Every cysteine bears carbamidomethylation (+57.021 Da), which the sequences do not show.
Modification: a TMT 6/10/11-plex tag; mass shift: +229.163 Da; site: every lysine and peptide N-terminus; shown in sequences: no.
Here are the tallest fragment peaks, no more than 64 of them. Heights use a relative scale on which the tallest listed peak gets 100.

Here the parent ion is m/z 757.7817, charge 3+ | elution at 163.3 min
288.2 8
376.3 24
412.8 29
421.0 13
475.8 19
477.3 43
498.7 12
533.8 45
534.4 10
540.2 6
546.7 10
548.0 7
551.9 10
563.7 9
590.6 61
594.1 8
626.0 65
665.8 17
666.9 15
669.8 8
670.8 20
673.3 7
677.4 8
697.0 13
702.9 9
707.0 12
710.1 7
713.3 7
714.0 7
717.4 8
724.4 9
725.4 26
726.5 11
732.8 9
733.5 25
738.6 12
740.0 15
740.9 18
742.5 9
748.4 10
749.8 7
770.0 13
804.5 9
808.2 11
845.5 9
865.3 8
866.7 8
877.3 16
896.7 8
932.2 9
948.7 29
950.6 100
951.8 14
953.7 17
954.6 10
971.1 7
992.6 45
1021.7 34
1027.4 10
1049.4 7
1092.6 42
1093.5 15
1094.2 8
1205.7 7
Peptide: ALPTIVELIAAPALEHDLR 0.99
Monoisotopic mass: 2270.3201 Da | Precursor mass error: +1.4 ppm | Share of listed intensity explained: 45% | Bonds covered: 11 of 18 | Protein match: Vacuolar protein 8 (PAPYR_2405, A0ABQ8UQA5) | Neutral mass: 2270.323 Da | Order not shown by the fragments: A1-I5, A13-E15, H16-D17
Peaks accounted for: y2 = 288.2 | y4 = 540.2 | y8 = 950.6 | y8 2+ = 475.8 | y9 = 1021.7 | y10 = 1092.6 | y11 = 1205.7 | y13 2+ = 724.4 | b5 = 725.4 | b7 = 953.7 | b9 2+ = 590.6 | b10 2+ = 626.0 | b12 2+ = 710.1 | b15 2+ = 866.7 | b17 2+ = 992.6 | b18 2+ = 1049.4 | b5 M+1 = 726.5 | b7 M+1 = 954.6 | y10 M+1 = 1093.5

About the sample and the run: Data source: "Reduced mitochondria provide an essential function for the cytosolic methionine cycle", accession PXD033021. Source organism: Paratrimastix pyriformis. Peptides were generated by digestion with trypsin. Instrument used: Orbitrap Fusion. Fragmentation used: CID. Low-resolution MS/MS; allow 0.5 m/z on fragment masses.